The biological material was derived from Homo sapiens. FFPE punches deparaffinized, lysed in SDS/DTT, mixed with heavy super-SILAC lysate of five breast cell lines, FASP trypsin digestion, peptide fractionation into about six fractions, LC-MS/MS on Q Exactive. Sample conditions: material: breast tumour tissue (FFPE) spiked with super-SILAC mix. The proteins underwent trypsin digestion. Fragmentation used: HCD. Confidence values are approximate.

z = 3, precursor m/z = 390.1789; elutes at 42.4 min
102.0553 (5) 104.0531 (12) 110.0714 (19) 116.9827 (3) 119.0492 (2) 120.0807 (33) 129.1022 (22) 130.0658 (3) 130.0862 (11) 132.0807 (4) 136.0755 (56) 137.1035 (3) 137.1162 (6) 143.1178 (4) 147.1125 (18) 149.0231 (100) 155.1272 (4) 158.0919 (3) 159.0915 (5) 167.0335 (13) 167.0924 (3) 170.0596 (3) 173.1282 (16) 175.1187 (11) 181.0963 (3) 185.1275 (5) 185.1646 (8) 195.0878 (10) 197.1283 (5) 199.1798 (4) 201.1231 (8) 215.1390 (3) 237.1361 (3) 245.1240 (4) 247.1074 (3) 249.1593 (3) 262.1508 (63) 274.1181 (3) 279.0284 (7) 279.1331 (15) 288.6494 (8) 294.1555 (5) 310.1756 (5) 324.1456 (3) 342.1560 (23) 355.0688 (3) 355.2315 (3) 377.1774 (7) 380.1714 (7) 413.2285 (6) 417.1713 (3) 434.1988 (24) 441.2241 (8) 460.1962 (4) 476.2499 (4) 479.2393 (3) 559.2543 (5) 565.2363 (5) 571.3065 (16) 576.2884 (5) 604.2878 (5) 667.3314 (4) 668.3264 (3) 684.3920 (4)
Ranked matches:
1. FGHVYMGN[Deamidated]SR - 99%
Modified residues: deamidation on N8
Calculated monoisotopic mass: 1167.5131 Da
Mass error: +1.5 ppm
Matched intensity: 47%
Backbone bonds with an ion: 7 of 9
From protein: Cartilage intermediate layer protein 1 (CILP, O75339)
Position in protein: 507-516
Species: Homo sapiens
Observed mass: 1167.515 Da
Peaks accounted for:
- 175.1187: y1 +R
- 262.1508: y2 +S
- 377.1774: y3 +N[Deamidated]
- 434.1988: y4 +G
- 565.2363: y5 +M
- 342.1560: b3 +FGH
- 441.2241: b4 +V
- 604.2878: b5 +Y
- 158.0919: y1-NH3
- 245.1240: y2-NH3
- 417.1713: y4-NH3
- 274.1181: y5-H2O²⁺
- 324.1456: b3-H2O
- 413.2285: a4
- 576.2884: a5
- 167.0924: int GH-CO
- 195.0878: int GH
- 237.1361: int HV
- 294.1555: int GHV
- 104.0531: immonium M
- 110.0714: immonium H
- 120.0807: immonium F
- 136.0755: immonium Y